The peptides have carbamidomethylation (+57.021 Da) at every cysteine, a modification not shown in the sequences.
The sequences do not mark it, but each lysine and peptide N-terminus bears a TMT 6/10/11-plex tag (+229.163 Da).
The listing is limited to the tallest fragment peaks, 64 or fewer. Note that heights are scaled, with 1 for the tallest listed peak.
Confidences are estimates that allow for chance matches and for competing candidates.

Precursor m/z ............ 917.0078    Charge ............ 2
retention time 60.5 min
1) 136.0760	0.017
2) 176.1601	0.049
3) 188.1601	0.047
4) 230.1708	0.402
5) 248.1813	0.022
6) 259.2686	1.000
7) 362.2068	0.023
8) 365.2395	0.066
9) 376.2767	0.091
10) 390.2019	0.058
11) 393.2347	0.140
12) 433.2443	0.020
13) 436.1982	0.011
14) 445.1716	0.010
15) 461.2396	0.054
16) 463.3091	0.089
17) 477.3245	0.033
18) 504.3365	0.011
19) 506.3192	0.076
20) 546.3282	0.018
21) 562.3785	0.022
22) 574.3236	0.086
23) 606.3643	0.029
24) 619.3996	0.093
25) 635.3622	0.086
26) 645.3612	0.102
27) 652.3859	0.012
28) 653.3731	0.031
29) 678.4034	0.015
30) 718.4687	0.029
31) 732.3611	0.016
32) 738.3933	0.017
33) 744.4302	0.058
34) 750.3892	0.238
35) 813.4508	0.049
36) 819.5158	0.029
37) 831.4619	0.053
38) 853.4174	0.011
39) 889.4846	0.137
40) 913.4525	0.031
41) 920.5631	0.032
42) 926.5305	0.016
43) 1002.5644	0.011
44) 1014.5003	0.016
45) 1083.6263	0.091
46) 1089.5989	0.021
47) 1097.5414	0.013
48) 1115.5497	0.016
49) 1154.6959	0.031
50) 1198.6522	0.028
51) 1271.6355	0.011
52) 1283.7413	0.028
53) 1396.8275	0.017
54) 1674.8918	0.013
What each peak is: y(1) (376.2767) | y(2) (477.3245) | y(3) (606.3643) | y(6) (889.4846) | y(7) (1002.5644) | y(8) (1089.5989) | b(1) (390.2019) | b(2) (461.2396) | b(3) (574.3236) | b(4) (645.3612) | b(5) (744.4302) | b(6) (831.4619) | b(6)-H2O (813.4508) | b(7)-H2O (926.5305) | a(1) (362.2068) | a(2) (433.2443) | a(3) (546.3282) | whole tag (230.1708)
Top hit: CALAVSIPGEETK (0.90)
Molecular formula: C74[13C]8H139N17[15N]2O25S
Mass error: -5.9 ppm
Taxon: Bacillus subtilis
Order not fixed by the main ion series: P8-E10

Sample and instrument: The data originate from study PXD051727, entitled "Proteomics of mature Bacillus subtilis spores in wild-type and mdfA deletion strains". Organism(s): Bacillus subtilis PY79. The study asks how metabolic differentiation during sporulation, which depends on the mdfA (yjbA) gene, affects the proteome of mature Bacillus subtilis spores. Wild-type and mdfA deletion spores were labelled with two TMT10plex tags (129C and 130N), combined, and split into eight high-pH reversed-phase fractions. Sample details: strain: PY79; material: mature spores; extract: high pH reversed-phase peptide fraction; fraction: 4. The protease used was trypsin. Measured on Orbitrap Fusion.